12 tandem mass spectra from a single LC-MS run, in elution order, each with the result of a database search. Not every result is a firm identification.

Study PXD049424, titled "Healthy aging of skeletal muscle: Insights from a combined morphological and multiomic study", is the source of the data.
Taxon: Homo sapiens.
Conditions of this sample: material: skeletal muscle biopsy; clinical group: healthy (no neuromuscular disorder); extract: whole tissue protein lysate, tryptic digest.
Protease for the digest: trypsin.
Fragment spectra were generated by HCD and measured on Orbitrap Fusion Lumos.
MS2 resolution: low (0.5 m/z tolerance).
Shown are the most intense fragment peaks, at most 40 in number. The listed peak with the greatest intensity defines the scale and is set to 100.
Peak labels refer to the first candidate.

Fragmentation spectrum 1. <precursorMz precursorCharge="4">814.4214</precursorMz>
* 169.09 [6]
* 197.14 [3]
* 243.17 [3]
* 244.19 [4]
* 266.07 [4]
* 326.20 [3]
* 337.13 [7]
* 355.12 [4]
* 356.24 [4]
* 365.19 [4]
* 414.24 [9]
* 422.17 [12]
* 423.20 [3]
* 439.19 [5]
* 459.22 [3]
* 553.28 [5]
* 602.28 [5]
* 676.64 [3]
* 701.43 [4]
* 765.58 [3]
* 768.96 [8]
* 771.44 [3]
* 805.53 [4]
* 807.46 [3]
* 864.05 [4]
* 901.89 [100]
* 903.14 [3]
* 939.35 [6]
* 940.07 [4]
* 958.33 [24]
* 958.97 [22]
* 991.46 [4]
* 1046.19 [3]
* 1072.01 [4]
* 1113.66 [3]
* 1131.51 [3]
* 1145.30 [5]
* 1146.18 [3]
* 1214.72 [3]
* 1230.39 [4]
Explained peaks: 355.12 (b4) | 939.35 (b9) | 169.09 (b2-H2O) | 266.07 (b3-H2O) | 337.13 (b4-H2O)
Proposed peptides: {"GEPAEGFNHLVVDERTGHIYLGAVNRIYK": "less likely"}
Precursor neutral mass: 3253.656 Da

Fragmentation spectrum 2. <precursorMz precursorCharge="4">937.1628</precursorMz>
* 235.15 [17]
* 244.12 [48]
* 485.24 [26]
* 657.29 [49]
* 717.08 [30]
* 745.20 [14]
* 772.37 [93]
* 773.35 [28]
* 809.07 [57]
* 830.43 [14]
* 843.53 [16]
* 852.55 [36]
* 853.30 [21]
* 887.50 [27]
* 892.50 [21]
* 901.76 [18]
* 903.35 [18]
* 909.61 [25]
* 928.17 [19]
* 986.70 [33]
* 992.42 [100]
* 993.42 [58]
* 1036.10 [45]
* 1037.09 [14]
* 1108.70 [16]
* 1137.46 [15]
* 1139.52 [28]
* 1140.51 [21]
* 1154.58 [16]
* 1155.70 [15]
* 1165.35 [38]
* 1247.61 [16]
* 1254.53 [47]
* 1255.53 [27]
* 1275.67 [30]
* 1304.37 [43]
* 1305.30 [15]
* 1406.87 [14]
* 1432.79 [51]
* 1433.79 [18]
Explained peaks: 485.24 (y3) | 657.29 (y5) | 772.37 (y6) | 992.42 (y8) | 1139.52 (y9) | 1254.53 (y10) | 830.43 (b9) | 887.50 (b10) | 1154.58 (b13) | 853.30 (b19(2+)) | 909.61 (b20(2+)) | 986.70 (b22(2+)) | 1036.10 (b23(2+)) | 1165.35 (b27(2+)) | 1304.37 (b29(2+)) | 1137.46 (b13-NH3) | 773.35 (y6 isotope) | 993.42 (y8 isotope) | 1140.51 (y9 isotope) | 1255.53 (y10 isotope)
Proposed peptides: {"GPQGHQGPAGPP(ox)GPP(ox)GP(ox)P(ox)GP(ox)PGVSGGGYDFGYDGDFYR": "less likely", "GPQGHQGPAGPP(ox)GP(ox)P(ox)GPP(ox)GP(ox)PGVSGGGYDFGYDGDFYR": "less likely", "GPQGHQGPAGPP(ox)GP(ox)P(ox)GP(ox)P(ox)GPPGVSGGGYDFGYDGDFYR": "less likely"}
The fragments leave the site open.
Precursor neutral mass: 3744.622 Da

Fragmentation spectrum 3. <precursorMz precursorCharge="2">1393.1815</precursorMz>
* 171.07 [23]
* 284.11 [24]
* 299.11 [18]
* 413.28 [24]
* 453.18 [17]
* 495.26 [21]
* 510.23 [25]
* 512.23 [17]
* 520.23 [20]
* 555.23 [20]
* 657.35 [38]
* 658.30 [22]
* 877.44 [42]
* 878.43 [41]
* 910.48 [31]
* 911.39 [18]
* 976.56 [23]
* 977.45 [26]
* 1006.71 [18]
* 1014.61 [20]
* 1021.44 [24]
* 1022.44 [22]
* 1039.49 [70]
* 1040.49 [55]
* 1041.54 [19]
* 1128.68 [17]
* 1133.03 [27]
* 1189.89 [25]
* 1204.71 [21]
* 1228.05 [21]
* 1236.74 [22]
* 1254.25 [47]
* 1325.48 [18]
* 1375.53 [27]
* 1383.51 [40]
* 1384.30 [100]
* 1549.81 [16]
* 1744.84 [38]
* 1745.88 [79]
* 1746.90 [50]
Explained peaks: 520.23 (y4) | 657.35 (y5) | 877.44 (y7) | 976.56 (y8) | 1549.81 (y15) | 1745.88 (y17) | 1006.71 (y19(2+)) | 1228.05 (y23(2+)) | 910.48 (b8) | 1039.49 (b9) | 1133.03 (b22(2+)) | 1189.89 (b23(2+)) | 1254.25 (b24(2+)) | 413.28 (b4-H2O) | 512.23 (b5-H2O) | 1021.44 (b9-H2O) | 1383.51 (p-H2O(2+)) | 911.39 (b8 isotope) | 1040.49 (b9 isotope) | 1746.90 (y17 isotope)
Proposed peptides: {"ESITVGWHEPVSN(deam)GGSAVVGYHLEMK selected as M+1": "highly likely", "ESITVGWHEPVSNGGSAVVGYHLEMK selected as M+2": "less likely"}
The 1 Da shift has two readings: isotope or deamidation.
Formula: C123H186N32O40S
Backbone bonds with an ion: 11 of 25
Protein: Titin (TTN, Q8WZ42)
Precursor neutral mass: 2784.348 Da (M+1 peak)
Stretches of unproven order: E1-I3, T4-W7, P10-V11, S12-V18, G20-Y21, M25-K26

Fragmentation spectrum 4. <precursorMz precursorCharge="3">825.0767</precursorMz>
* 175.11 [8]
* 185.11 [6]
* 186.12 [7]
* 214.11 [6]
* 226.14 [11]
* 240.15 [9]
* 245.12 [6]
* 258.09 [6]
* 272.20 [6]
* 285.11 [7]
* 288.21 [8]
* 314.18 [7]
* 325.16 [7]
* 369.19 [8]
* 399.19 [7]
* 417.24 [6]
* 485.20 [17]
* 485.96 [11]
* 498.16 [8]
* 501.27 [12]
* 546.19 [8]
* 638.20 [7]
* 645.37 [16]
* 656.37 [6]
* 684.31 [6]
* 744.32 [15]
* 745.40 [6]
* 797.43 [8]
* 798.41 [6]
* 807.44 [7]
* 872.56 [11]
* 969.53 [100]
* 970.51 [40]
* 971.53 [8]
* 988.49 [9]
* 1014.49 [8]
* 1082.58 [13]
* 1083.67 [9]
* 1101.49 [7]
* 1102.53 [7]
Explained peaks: 501.27 (y5) | 988.49 (y9) | 1101.49 (y10) | 175.11 (b2) | 498.16 (b5) | 684.31 (b7) | 797.43 (b8) | 399.19 (b8(2+)) | 288.21 (y3-NH3)
Proposed peptides: {"SSVSHSVLSEMQ(deam)VIEQETPVSAK": "about even", "SSVSHSVLSEMQVIEQETPVSAK selected as M+1": "less likely", "SSVSHSVLSEMQVIEQ(deam)ETPVSAK": "less likely"}
Precursor neutral mass: 2472.208 Da

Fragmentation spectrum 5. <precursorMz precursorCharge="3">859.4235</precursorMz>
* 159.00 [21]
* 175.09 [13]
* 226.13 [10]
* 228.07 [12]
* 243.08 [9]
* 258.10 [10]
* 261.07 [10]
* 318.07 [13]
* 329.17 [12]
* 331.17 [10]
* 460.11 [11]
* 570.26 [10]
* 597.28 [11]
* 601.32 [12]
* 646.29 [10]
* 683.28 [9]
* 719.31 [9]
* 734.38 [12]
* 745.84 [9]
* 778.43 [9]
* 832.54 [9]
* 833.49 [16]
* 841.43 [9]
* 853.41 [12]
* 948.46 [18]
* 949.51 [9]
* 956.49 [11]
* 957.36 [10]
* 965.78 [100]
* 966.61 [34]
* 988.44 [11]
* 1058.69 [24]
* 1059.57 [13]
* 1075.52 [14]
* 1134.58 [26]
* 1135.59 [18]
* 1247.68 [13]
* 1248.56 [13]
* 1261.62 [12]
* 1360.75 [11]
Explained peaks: 175.09 (y1) | 597.28 (y5) | 734.38 (y6) | 833.49 (y7) | 948.46 (y8) | 1134.58 (y9) | 1247.68 (y10) | 1360.75 (y11) | 745.84 (y12(2+)) | 965.78 (y18(2+)) | 1058.69 (y19(2+)) | 261.07 (b2) | 318.07 (b3) | 460.11 (b5) | 646.29 (b6) | 956.49 (y18-H2O(2+)) | 243.08 (b2-H2O) | 159.00 (W immonium) | 949.51 (y8 isotope) | 1135.59 (y9 isotope) | 1248.56 (y10 isotope)
Proposed peptides: {"MEGAAWPGAGTGELLWDVHSHVVR selected as M+1": "almost certain"}
Formula: C115H171N33O33S
Backbone bonds with an ion: 13 of 23
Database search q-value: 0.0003
Protein: Obscurin (OBSCN, Q5VST9)
Precursor neutral mass: 2575.249 Da (M+1 peak)
Stretches of unproven order: M1-E2, P7-G12, S20-V23

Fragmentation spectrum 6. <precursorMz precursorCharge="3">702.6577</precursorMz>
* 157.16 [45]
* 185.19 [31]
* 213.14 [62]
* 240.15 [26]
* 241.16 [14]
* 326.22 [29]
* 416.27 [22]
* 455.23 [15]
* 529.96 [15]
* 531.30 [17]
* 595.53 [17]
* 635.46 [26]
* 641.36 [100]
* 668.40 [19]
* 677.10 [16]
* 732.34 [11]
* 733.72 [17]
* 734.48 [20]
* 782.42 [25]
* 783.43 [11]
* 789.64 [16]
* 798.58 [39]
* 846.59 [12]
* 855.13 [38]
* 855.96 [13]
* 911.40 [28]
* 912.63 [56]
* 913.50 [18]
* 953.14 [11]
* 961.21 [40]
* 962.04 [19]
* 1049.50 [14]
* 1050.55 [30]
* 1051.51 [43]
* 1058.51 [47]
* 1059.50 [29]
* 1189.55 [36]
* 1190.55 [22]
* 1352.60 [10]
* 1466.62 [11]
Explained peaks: 416.27 (y3) | 531.30 (y4) | 668.40 (y5) | 782.42 (y6) | 911.40 (y7) | 1058.51 (y8) | 529.96 (y8(2+)) | 1189.55 (y9) | 595.53 (y9(2+)) | 1352.60 (y10) | 677.10 (y10(2+)) | 734.48 (y11(2+)) | 798.58 (y12(2+)) | 855.13 (y13(2+)) | 912.63 (y14(2+)) | 961.21 (y15(2+)) | 641.36 (y15(3+)) | 185.19 (b2) | 157.16 (a2 or y1-H2O) | 783.43 (y6 isotope) | 1059.50 (y8 isotope) | 1190.55 (y9 isotope)
Proposed peptides: {"ALPDIEN(deam)YMFENHDQLR": "about even", "ALPDIENYMFENHDQLR selected as M+1": "less likely"}
The 1 Da shift has two readings: isotope or deamidation.
Precursor neutral mass: 2104.951 Da

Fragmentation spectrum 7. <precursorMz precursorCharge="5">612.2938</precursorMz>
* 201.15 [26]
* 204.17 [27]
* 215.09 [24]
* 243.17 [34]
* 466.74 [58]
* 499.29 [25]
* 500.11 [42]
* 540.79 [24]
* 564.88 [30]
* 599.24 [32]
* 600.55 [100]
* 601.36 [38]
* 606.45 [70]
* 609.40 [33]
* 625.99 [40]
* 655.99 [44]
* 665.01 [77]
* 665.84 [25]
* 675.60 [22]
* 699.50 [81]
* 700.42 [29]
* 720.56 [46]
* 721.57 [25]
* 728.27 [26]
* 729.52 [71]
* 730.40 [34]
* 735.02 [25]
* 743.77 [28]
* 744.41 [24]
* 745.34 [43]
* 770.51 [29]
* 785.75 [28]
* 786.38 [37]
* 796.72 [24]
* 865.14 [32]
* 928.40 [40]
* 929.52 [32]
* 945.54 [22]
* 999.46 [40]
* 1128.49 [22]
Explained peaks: 204.17 (y2) | 599.24 (y5) | 728.27 (y6) | 928.40 (y8) | 999.46 (y9) | 1128.49 (y10) | 564.88 (y10(2+)) | 729.52 (y13(2+)) | 785.75 (y14(2+)) | 865.14 (y16(2+)) | 499.29 (b4) | 699.50 (b6) | 600.55 (y11(2+) or b10(2+)) | 744.41 (b13(2+) or y20(3+)) | 700.42 (b6 isotope)
Proposed peptides: {"KQLEAEKMELQ(deam)SALEEAEASLEHEEGK": "less likely", "KQ(deam)LEAEKMELQSALEEAEASLEHEEGK": "less likely", "KQLEAEKMELQSALEEAEASLEHEEGK selected as M+1": "less likely"}
Precursor neutral mass: 3056.433 Da

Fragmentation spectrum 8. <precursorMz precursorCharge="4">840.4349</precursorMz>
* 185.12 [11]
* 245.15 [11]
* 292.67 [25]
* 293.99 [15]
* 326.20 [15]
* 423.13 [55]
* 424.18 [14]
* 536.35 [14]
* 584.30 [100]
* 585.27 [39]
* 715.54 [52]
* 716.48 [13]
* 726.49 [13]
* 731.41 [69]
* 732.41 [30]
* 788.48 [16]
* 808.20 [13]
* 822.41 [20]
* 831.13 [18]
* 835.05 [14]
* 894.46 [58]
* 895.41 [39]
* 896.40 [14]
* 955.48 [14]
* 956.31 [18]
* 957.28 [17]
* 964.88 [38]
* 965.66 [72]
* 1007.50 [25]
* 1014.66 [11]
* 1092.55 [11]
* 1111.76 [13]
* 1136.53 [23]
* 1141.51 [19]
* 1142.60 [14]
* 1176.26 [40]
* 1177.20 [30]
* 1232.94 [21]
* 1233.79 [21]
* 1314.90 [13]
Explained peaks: 584.30 (y5) | 292.67 (y5(2+)) | 731.41 (y6) | 894.46 (y7) | 1007.50 (y8) | 1136.53 (y9) | 715.54 (y12(2+)) | 185.12 (b2) | 955.48 (b9) | 1141.51 (b11) | 964.88 (b18(2+)) | 1111.76 (b21(2+)) | 1176.26 (b22(2+)) | 1232.94 (b23(2+)) | 822.41 (b23(3+)) | 835.05 (b16-H2O(2+)) | 585.27 (y5 isotope) | 732.41 (y6 isotope) | 895.41 (y7 isotope) | 1142.60 (b11 isotope)
Proposed peptides: {"ALDEPAKTESVSKDNTLEPPVELYFPAQLR selected as M+1": "more likely than not", "ALDEPAKTESVSKDN(deam)TLEPPVELYFPAQLR": "less likely"}
The 1 Da shift has two readings: isotope or deamidation.
Protein: Muscular LMNA-interacting protein (MLIP, Q5VWP3)
Precursor neutral mass: 3357.710 Da (M+1 peak)

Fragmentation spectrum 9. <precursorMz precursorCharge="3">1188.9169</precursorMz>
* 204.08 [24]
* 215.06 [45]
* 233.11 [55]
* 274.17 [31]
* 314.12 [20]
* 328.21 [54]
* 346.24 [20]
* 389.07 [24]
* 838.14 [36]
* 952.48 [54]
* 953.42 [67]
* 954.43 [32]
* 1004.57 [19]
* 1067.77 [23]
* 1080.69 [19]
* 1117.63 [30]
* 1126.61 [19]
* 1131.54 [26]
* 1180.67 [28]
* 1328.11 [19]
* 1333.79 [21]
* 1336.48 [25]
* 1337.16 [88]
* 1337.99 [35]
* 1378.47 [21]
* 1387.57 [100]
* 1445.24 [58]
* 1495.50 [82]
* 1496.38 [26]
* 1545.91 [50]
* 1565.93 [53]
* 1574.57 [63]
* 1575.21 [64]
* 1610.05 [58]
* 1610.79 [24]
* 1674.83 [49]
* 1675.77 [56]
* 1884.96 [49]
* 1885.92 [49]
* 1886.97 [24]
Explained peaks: -
Proposed peptides: no peptide assigned
Precursor neutral mass: 3563.729 Da

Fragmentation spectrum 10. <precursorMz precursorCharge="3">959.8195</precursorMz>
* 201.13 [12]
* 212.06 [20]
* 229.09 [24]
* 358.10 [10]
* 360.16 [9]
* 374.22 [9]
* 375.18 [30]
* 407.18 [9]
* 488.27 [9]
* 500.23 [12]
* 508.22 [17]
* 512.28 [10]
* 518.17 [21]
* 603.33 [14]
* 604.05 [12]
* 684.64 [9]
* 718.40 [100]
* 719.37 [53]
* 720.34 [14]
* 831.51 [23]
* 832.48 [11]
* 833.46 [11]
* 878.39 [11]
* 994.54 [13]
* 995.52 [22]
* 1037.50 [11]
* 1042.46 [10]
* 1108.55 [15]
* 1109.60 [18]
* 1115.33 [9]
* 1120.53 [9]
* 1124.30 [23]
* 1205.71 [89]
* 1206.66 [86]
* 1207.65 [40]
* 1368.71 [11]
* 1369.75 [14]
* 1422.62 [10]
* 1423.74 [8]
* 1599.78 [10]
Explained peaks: 508.22 (y4) | 718.40 (y6) | 360.16 (y6(2+)) | 831.51 (y7) | 994.54 (y8) | 1108.55 (y9) | 1205.71 (y10) | 1368.71 (y11) | 1042.46 (y17(2+)) | 229.09 (b2) | 518.17 (b5) | 1037.50 (b9) | 212.06 (b2-NH3) | 500.23 (b5-H2O) | 201.13 (a2) | 375.18 (a4) | 603.33 (y5-H2O or y10(2+)) | 719.37 (y6 isotope) | 832.48 (y7 isotope)
Proposed peptides: {"LDSSDIYNELKETYPNYLPLYVAR selected as M+1": "more likely than not", "LDSSDIYNELKETYPN(deam)YLPLYVAR": "less likely"}
The 1 Da shift has two readings: isotope or deamidation.
Protein: Tripeptidyl-peptidase 2 (TPP2, P29144)
Precursor neutral mass: 2876.437 Da (M+1 peak)

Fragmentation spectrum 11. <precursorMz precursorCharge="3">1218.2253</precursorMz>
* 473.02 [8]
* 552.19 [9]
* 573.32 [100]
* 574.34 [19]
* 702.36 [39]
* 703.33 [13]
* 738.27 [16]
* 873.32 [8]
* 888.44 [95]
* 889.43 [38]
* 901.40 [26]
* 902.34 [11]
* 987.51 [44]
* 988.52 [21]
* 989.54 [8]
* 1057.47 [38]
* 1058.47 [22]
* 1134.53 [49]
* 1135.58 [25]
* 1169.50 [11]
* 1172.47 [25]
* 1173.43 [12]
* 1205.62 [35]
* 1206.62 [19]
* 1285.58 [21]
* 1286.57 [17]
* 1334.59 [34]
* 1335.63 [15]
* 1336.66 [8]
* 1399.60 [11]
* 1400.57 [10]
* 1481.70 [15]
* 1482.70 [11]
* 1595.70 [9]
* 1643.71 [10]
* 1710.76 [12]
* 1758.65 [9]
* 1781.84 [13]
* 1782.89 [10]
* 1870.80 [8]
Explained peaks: 573.32 (y5) | 702.36 (y6) | 888.44 (y7) | 987.51 (y8) | 1134.53 (y9) | 1205.62 (y10) | 1334.59 (y11) | 1481.70 (y12) | 1595.70 (y13) | 1710.76 (y14) | 1781.84 (y15) | 552.19 (b6) | 738.27 (b7) | 901.40 (b8) | 1057.47 (b10) | 1172.47 (b11) | 1285.58 (b12) | 1399.60 (b13) | 1870.80 (b17) | 873.32 (a8) | 574.34 (y5 isotope) | 703.33 (y6 isotope) | 889.43 (y7 isotope) | 902.34 (b8 isotope) | 988.52 (y8 isotope) | 1058.47 (b10 isotope) | 1135.58 (y9 isotope) | 1173.43 (b11 isotope) | 1206.62 (y10 isotope) | 1286.57 (b12 isotope) | 1335.63 (y11 isotope) | 1400.57 (b13 isotope) | 1482.70 (y12 isotope) | 1782.89 (y15 isotope)
Proposed peptides: {"HAQGGTWYGVDINNEDIADNFEAFVWEPAMVR selected as M+1": "more likely than not", "HAQGGTWYGVDINN(deam)EDIADNFEAFVWEPAMVR": "less likely", "HAQGGTWYGVDIN(deam)NEDIADNFEAFVWEPAMVR": "less likely"}
Protein: T-complex protein 1 subunit eta (CCT7, Q99832)
Precursor neutral mass: 3651.654 Da (M+1 peak)

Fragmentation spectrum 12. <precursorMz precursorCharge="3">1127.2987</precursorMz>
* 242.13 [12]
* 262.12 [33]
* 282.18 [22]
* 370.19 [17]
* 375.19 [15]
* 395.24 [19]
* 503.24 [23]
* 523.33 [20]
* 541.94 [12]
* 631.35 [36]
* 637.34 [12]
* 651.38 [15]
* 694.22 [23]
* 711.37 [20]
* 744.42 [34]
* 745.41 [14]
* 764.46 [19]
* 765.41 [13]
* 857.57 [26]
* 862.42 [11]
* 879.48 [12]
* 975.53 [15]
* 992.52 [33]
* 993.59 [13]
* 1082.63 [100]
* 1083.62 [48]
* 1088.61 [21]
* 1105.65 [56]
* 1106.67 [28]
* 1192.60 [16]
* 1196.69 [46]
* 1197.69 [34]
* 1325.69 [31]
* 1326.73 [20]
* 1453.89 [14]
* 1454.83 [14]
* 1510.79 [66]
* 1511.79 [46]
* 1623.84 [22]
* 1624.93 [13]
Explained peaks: 262.12 (y2) | 375.19 (y3) | 503.24 (y4) | 631.35 (y5) | 744.42 (y6) | 857.57 (y7) | 1082.63 (y9) | 541.94 (y9(2+)) | 1196.69 (y10) | 1325.69 (y11) | 1453.89 (y12) | 1510.79 (y13) | 1623.84 (y14) | 711.37 (b6) | 879.48 (b8) | 992.52 (b9) | 1105.65 (b10) | 637.34 (b12(2+)) | 862.42 (b8-NH3) | 975.53 (b9-NH3) | 1088.61 (b10-NH3) | 745.41 (y6 isotope) | 993.59 (b9 isotope) | 1083.62 (y9 isotope) | 1106.67 (b10 isotope) | 1326.73 (y11 isotope) | 1454.83 (y12 isotope) | 1511.79 (y13 isotope) | 1624.93 (y14 isotope)
Proposed peptides: {"QVIQQNPALLPALLQQLGQENPQLLQQISR selected as M+1": "less likely", "QVIQQNPALLPALLQQLGQEN(deam)PQLLQQISR": "less likely", "QVIQQNPALLPALLQQLGQ(deam)ENPQLLQQISR": "less likely", "QVIQQNPALLPALLQ(deam)QLGQENPQLLQQISR": "less likely"}
Precursor neutral mass: 3378.874 Da (M+1 peak)